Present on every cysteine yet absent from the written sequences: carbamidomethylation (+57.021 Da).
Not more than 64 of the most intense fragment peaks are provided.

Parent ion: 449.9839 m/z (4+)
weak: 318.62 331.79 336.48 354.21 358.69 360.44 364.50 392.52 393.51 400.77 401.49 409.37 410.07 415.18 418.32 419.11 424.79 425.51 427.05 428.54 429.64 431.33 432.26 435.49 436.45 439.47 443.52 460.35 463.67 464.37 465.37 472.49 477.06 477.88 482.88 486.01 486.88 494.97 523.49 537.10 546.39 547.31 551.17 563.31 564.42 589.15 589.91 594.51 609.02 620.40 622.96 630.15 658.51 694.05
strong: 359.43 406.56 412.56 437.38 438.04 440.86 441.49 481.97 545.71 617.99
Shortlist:
  KTYAVGSQGGGGVDTSGKK	99%
Mods: none
Bonds covered: 4 of 18
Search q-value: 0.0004
Order taken from the database: K1-A4, S7-Q8, G9-K19
Interpreted peaks:
  481.97 y11^2
  617.99 y14^2
  412.56 y14^3
  464.37 b4
  563.31 b5
  620.40 b6
  438.04 b9-H2O^2
  494.97 b11-H2O^2
  393.51 y13^3 or b3
  465.37 b4+i
  564.42 b5+i

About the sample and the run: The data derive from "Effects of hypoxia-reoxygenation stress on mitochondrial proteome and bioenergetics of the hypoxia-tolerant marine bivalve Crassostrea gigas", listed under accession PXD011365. Taxon: Magallana gigas. Conditions of this sample: material: gill mitochondria; extract: phosphoprotein-enriched mitochondrial proteins. The protease used was trypsin. The fragments were produced by CID. MS2 resolution: low (0.5 m/z tolerance).